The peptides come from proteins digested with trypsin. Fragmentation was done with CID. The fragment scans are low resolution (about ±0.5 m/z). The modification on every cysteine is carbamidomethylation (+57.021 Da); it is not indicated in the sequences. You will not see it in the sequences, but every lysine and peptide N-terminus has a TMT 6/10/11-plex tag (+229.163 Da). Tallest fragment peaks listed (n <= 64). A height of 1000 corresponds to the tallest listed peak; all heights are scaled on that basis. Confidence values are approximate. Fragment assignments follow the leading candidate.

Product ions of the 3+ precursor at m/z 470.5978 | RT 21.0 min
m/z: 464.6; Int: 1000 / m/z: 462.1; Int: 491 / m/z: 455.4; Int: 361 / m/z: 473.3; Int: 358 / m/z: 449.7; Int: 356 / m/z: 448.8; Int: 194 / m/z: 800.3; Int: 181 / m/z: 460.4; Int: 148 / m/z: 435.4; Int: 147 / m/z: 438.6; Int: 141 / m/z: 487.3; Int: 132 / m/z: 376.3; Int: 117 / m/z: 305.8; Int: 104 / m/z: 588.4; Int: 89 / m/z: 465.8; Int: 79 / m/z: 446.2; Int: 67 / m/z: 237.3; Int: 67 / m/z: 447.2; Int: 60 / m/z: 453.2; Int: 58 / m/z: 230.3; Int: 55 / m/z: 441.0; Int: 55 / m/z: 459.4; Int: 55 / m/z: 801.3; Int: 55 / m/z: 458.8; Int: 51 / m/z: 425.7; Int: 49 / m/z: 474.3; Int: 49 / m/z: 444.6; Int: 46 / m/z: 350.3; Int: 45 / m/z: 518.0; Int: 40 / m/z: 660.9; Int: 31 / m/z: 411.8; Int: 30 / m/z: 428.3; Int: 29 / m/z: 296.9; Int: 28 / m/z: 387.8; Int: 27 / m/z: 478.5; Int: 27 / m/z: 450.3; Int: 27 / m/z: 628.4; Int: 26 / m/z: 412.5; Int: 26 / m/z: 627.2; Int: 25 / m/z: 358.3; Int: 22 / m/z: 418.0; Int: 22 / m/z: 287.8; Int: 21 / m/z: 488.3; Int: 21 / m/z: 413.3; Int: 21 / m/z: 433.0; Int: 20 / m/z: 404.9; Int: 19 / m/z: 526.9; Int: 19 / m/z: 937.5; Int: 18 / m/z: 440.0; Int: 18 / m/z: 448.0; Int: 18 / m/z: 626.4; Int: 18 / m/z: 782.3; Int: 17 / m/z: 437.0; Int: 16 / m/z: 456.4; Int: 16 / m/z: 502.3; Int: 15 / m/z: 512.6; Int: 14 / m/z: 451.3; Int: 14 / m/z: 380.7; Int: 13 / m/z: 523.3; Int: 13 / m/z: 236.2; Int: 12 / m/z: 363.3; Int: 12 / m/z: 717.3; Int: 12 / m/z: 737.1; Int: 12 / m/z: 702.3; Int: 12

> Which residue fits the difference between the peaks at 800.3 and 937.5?
For a gap of 137.2, the match is histidine (H), with residue mass 137.1.

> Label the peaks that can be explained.
y1 = 376.3; y2 = 473.3; y3^2 = 305.8; y5^2 = 411.8; y6^2 = 462.1; b2 = 487.3; b3 = 588.4; b5 = 800.3; b6 = 937.5; y2-H2O = 455.4; b6-H2O^2 = 460.4; a2 = 459.4; precursor-H2O^3 = 464.6; y2-H2O+i = 456.4; y2+i = 474.3; b2+i = 488.3; b5+i = 801.3

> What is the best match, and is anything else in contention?
QETPDHPK
Chance of being right: 99%
Also possible: none

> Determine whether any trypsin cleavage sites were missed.
None.

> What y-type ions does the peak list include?
y1, y2, y3, y5 and y6.

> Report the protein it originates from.
Diacylglycerol kinase gamma (Dgkg, Q91WG7), residues 85 to 92.